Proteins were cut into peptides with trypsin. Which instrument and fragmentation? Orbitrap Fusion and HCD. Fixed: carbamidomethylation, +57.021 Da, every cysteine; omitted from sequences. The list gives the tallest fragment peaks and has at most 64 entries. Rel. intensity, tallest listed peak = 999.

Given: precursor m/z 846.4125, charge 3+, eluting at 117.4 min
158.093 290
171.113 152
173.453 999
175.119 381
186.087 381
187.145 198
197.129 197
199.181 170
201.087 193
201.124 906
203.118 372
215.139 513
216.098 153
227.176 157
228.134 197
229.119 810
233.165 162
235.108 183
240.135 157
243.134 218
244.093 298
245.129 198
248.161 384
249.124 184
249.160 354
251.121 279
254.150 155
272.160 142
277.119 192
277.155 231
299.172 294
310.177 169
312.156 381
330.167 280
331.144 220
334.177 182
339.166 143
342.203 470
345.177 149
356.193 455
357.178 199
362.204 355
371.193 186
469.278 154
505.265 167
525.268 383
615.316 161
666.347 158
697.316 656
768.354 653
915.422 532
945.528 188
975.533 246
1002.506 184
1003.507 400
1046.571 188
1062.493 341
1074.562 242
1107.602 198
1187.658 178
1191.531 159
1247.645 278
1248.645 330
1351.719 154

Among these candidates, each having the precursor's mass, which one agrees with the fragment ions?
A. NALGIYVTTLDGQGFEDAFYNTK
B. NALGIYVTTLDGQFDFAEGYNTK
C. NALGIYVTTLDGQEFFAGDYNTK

It's C: NALGIYVTTLDGQEFFAGDYNTK. Matches among the b and y ions: 9 for A, 9 for B and 12 for C.

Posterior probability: 0.99
Peak identities: 248.161: y2 +TK; 362.204: y3 +N; 525.268: y4 +Y; 697.316: y6 +GD; 768.354: y7 +A; 915.422: y8 +F; 1062.493: y9 +F; 1191.531: y10 +E; 186.087: b2 +NA; 299.172: b3 +L; 356.193: b4 +G; 469.278: b5 +I; 345.177: y3-NH3; 339.166: b4-NH3; 615.316: b6-NH3; 158.093: a2; 244.093: int. AGD; 312.156: int. TLD-H2O; 330.167: int. TLD; 334.177: int. GIY